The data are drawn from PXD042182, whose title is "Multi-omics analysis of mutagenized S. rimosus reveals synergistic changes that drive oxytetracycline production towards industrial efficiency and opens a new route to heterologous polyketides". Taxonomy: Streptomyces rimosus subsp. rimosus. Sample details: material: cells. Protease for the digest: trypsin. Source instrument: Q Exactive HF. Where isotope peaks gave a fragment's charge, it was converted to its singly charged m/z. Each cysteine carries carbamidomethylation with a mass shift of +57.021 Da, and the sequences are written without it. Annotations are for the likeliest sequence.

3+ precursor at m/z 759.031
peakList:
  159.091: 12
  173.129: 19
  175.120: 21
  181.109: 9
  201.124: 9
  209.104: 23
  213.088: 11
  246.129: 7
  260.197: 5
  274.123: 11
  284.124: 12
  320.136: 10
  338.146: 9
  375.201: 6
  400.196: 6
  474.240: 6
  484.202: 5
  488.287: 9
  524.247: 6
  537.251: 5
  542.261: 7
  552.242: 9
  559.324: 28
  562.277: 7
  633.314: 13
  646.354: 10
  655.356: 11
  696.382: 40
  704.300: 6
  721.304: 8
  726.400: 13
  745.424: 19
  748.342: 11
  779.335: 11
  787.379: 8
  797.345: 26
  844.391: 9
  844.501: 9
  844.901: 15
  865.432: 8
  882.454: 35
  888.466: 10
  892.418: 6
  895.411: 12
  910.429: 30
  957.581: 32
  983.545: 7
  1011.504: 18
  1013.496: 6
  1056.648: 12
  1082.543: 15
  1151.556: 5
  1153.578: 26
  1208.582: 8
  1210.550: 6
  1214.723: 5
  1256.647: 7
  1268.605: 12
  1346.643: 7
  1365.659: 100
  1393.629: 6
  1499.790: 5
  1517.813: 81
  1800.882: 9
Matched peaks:
  159.091 imm W
  175.120 y1
  181.109 a2
  209.104 b2
  213.088 internal PD
  284.124 internal PDA
  320.136 b3-H2O
  338.146 b3
  375.201 y3
  484.202 internal PDAAE
  488.287 y4
  524.247 a5
  552.242 b5
  559.324 y5
  696.382 y6
  779.335 b8-H2O
  797.345 b8
  865.432 y7-NH3
  882.454 y7
  892.418 b9-H2O
  910.429 b9
  1011.504 y8
  1082.543 y9
  1153.578 y10
  1268.605 y11
  1365.659 y12
  1393.629 b14
Peptide matches:
* HAEVDTSGLPDAAEWHALAER 99%
Modified residues: none
Theoretical neutral mass: 2274.0665 Da
Bond coverage: 15 of 20
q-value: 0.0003
Protein: Metalloprotease (SRIMR7_27560, A0ABY3Z6Y2)
Protein positions: 17-37
Residues whose order the peaks leave open: H1-A2, V4-D5, T6-G8, A19-E20